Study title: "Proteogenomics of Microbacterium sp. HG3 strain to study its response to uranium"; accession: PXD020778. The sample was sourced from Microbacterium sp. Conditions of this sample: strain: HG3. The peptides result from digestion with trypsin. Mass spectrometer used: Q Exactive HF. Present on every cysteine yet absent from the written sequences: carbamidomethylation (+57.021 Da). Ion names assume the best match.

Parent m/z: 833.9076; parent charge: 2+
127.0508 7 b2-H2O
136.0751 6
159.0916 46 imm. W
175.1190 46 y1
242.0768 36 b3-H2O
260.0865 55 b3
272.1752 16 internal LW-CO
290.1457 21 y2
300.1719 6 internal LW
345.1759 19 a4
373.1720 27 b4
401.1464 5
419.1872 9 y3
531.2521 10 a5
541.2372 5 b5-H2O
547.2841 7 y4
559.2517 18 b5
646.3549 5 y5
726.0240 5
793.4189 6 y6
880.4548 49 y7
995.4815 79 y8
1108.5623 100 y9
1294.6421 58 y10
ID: GSDLWLDSFVKEDR
Reliability: 99%
Mods: none; Calculated mass: 1665.7999 Da; Precursor error: +0.5 ppm; Matched intensity: 97%; Bonds covered: 11 of 13; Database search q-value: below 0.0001; Precursor neutral mass: 1665.801 Da